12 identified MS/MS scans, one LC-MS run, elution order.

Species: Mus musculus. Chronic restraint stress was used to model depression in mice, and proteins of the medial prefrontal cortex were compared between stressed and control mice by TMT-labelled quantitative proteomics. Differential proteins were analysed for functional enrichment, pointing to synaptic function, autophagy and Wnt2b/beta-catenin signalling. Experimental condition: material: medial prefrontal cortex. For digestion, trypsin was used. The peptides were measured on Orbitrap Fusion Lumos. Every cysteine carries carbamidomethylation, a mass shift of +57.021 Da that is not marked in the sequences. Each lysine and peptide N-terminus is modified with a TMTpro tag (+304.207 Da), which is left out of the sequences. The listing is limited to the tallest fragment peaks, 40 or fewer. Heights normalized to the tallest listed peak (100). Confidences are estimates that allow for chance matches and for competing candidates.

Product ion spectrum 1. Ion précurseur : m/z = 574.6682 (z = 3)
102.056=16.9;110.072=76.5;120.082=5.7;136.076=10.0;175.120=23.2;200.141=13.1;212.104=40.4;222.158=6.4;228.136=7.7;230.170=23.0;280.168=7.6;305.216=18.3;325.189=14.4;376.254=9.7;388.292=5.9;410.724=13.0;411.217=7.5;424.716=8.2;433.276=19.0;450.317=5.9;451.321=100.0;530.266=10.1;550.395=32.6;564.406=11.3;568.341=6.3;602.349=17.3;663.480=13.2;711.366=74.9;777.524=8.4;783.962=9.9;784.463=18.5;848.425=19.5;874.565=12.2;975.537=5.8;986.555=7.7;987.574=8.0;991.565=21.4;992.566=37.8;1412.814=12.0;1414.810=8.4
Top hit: QYDHPNIVK
Posterior probability: 0.99
Formula: C66[13C]14H126N16[15N]4O21
Fragment ions: 451.321 y1 +K, 550.395 y2 +V, 663.480 y3 +I, 777.524 y4 +N, 874.565 y5 +P, 433.276 b1 +Q, 711.366 b3 +YD, 848.425 b4 +H, 424.716 b4²⁺, 530.266 b6²⁺ +PN, 568.341 a2, 200.141 internal NI-CO, 212.104 internal PN, 228.136 internal NI, 325.189 internal PNI, 110.072 imm H, 136.076 imm Y, 305.216 whole tag

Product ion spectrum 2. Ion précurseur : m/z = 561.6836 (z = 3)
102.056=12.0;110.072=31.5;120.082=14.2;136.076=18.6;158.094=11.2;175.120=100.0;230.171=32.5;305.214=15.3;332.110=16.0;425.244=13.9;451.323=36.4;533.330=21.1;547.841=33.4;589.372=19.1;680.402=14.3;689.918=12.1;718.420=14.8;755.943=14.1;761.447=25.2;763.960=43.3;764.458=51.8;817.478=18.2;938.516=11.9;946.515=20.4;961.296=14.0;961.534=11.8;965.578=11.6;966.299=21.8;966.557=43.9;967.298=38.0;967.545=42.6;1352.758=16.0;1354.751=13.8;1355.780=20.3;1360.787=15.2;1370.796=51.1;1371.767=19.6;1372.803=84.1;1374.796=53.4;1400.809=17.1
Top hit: KEVEITSLR
Posterior probability: 0.99
Formula: C62[13C]14H133N15[15N]4O22
Fragment ions: 175.120 y1 +R, 589.372 y5, 718.420 y6 +E, 817.478 y7 +V, 946.515 y8 +E, 547.841 b4²⁺, 158.094 y1-NH3, 689.918 b7-NH3²⁺, 102.056 imm E, 305.214 whole tag

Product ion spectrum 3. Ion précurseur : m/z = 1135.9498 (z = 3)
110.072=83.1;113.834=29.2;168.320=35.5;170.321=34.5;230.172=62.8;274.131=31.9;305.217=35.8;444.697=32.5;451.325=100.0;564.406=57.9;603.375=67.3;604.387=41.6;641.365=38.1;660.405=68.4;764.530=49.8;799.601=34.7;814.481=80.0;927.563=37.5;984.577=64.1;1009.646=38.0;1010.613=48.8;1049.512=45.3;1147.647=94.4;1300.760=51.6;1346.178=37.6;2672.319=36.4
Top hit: GLQGPGLGYPTSSTEDLQPGHSSASLIK
Posterior probability: 0.90
Formula: C137[13C]14H243N35[15N]4O49
Fragment ions: 451.325 y1 +K, 564.406 y2 +I, 764.530 y4 +SL, 1300.760 y10, 603.375 b3 +GLQ, 660.405 b4 +G, 814.481 b6 +PG, 927.563 b7 +L, 984.577 b8 +G, 1147.647 b9 +Y, 110.072 imm H, 305.217 whole tag

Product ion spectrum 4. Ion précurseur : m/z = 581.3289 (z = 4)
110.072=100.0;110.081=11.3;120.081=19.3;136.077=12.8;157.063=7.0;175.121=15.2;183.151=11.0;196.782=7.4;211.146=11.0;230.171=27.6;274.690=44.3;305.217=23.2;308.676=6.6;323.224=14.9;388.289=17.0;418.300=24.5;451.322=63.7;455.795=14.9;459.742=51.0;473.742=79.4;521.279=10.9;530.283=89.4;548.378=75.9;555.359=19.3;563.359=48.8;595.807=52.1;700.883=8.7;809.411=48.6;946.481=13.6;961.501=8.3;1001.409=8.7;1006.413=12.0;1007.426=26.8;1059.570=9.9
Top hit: QFNDHLMPLISSSPK
Posterior probability: 0.90
Formula: C92[13C]14H170N22[15N]4O29S
Fragment ions: 451.322 y1 +K, 548.378 y2 +P, 274.690 y2²⁺, 809.411 b4, 946.481 b5 +H, 473.742 b5²⁺, 1059.570 b6 +L, 530.283 b6²⁺, 595.807 b7²⁺ +M, 700.883 b9²⁺ +PL, 521.279 b6-H2O²⁺, 183.151 internal PL-CO, 211.146 internal PL, 110.072 imm H, 120.081 imm F, 305.217 whole tag

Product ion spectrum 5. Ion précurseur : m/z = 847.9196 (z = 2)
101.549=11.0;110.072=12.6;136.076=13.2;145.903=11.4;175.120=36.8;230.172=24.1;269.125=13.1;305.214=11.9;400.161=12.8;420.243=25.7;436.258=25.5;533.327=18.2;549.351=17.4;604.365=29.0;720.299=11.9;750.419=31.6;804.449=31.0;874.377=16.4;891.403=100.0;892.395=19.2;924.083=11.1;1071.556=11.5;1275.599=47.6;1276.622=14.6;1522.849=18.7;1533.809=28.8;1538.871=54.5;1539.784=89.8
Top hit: DLAAEPGNMWMR
Posterior probability: 0.90
Formula: C67[13C]7H116N18[15N]2O21S2
Fragment ions: 175.120 y1 +R, 891.403 y7, 1275.599 y11, 420.243 b1 +D, 533.327 b2 +L, 604.365 b3 +A, 804.449 b5 +AE, 720.299 y5-NH3, 874.377 y7-NH3, 269.125 internal PGN, 305.214 whole tag

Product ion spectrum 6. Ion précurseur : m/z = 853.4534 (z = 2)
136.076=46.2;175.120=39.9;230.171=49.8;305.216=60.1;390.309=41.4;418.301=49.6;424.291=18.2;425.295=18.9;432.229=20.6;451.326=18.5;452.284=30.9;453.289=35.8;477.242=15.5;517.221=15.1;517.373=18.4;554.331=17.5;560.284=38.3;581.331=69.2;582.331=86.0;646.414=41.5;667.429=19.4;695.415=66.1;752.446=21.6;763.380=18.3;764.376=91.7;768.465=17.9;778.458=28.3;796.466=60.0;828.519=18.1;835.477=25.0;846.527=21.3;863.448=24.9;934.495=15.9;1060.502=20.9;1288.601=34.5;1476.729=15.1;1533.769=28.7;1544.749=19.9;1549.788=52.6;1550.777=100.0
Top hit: IVEISYYNMNR
Posterior probability: 0.99
Formula: C70[13C]7H121N17[15N]2O22S
Fragment ions: 175.120 y1 +R, 1060.502 y8, 1288.601 y10 +VE, 418.301 b1 +I, 517.373 b2 +V, 646.414 b3 +E, 846.527 b5 +IS, 517.221 y4-NH3, 828.519 b5-H2O, 390.309 a1, 136.076 imm Y, 305.216 whole tag

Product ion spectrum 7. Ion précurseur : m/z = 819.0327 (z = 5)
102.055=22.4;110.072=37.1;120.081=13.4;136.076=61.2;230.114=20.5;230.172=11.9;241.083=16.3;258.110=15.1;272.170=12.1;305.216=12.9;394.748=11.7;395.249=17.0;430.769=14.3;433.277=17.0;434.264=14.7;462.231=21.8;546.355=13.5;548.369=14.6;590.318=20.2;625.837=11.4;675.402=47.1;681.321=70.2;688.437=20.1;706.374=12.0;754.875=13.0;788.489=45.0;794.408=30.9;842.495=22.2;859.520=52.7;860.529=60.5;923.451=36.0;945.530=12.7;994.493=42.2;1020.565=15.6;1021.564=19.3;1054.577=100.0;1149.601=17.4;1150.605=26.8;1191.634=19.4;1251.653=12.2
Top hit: ESCLEAYTGIVQGLKGDQENVHPDVMLVQPR
Posterior probability: 0.90
Formula: C165[13C]14H290N44[15N]4O56S2
Fragment ions: 272.170 y2 +PR, 842.495 y7, 1054.577 y9 +PD, 1191.634 y10 +H, 434.264 b1 +E, 681.321 b3 +SC, 794.408 b4 +L, 923.451 b5 +E, 994.493 b6 +A, 230.114 internal QE-CO, 258.110 internal QE, 102.055 imm E, 110.072 imm H, 136.076 imm Y, 305.216 whole tag

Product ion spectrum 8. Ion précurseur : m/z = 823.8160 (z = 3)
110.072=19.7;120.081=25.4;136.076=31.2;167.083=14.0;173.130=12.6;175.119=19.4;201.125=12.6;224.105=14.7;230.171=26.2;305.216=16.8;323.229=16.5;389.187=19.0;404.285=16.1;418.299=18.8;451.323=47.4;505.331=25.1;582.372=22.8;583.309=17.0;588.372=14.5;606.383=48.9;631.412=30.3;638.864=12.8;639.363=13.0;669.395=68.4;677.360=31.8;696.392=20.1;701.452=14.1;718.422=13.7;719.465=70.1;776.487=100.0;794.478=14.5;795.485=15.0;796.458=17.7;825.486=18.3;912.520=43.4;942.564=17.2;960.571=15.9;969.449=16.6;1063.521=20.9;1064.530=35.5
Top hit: SLTLGPSLSLGNISGVSMK
Posterior probability: 0.99
Formula: C96[13C]14H191N23[15N]4O33S
Fragment ions: 451.323 y1 +K, 669.395 y3 +SM, 825.486 y5 +GV, 912.520 y6 +S, 505.331 b2 +SL, 606.383 b3 +T, 719.465 b4 +L, 776.487 b5 +G, 960.571 b7 +PS, 588.372 b3-H2O, 701.452 b4-H2O, 942.564 b7-H2O, 173.130 internal SL-CO, 201.125 internal SL, 305.216 whole tag

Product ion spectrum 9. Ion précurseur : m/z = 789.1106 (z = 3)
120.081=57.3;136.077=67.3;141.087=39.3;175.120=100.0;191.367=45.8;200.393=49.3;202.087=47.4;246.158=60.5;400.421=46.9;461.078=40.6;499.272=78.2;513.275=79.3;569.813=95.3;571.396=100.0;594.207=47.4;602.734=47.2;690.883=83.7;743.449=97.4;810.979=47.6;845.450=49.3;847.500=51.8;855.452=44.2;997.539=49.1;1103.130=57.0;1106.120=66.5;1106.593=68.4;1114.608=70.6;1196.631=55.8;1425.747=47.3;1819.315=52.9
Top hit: RQESGYLIEEIGDVLLAR
Posterior probability: 0.90
Formula: C98[13C]7H174N26[15N]2O33
Fragment ions: 175.120 y1 +R, 246.158 y2 +A, 571.396 y5 +VLL, 743.449 y7 +GD, 1114.608 y10 +EEI, 513.275 b6²⁺, 569.813 b7²⁺ +L, 690.883 b9²⁺ +IE, 845.450 b5-NH3, 136.077 imm Y

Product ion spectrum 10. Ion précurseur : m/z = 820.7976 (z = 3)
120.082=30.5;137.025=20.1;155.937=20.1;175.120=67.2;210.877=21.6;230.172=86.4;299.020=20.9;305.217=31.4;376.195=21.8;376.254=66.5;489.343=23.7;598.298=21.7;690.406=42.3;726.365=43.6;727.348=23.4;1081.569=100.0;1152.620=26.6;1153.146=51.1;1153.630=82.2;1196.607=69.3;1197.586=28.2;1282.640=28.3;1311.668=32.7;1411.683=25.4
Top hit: AIEKVDDLLESYMGIR
Posterior probability: 0.90
Formula: C97[13C]14H184N22[15N]4O33S
Fragment ions: 175.120 y1 +R, 726.365 y6, 1081.569 y9 +LLE, 1196.607 y10 +D, 376.254 b1 +A, 489.343 b2 +I, 690.406 b7²⁺, 305.217 whole tag

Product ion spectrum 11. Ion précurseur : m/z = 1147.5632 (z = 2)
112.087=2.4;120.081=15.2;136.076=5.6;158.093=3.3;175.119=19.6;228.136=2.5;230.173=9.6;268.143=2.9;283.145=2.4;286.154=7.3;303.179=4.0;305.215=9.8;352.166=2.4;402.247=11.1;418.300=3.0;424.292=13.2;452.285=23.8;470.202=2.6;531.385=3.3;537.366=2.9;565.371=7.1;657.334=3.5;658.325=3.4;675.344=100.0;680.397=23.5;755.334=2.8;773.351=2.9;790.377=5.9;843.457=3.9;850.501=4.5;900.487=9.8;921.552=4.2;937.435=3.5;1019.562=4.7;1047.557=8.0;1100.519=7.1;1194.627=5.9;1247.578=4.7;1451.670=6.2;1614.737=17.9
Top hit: FLDYGFFYFDGSEVQR
Posterior probability: 0.99
Formula: C104[13C]7H149N21[15N]2O30
Fragment ions: 175.119 y1 +R, 303.179 y2 +Q, 402.247 y3 +V, 675.344 y6 +GSE, 790.377 y7 +D, 937.435 y8 +F, 1100.519 y9 +Y, 1247.578 y10 +F, 1451.670 y12 +GF, 1614.737 y13 +Y, 452.285 b1 +F, 565.371 b2 +L, 680.397 b3 +D, 843.457 b4 +Y, 900.487 b5 +G, 1047.557 b6 +F, 1194.627 b7 +F, 158.093 y1-NH3, 286.154 y2-NH3, 657.334 y6-H2O, 658.325 y6-NH3, 773.351 y7-NH3, 424.292 a1, 537.366 a2, 1019.562 a6, 228.136 internal VQ, 352.166 internal GFF, 112.087 imm R-NH3, 120.081 imm F, 136.076 imm Y, 305.215 whole tag

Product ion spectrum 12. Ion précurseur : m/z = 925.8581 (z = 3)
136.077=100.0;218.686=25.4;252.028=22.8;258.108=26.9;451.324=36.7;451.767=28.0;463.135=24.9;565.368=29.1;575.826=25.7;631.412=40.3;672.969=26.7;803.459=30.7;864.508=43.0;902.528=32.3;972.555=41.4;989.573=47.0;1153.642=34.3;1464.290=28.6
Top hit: QVVDGVSYLLQEIYGIENK
Posterior probability: 0.90
Formula: C114[13C]14H205N25[15N]4O38
Fragment ions: 451.324 y1 +K, 565.368 y2 +N, 864.508 y5 +GIE, 631.412 b3 +QVV, 803.459 b5 +DG, 902.528 b6 +V, 989.573 b7 +S, 258.108 internal QE, 136.077 imm Y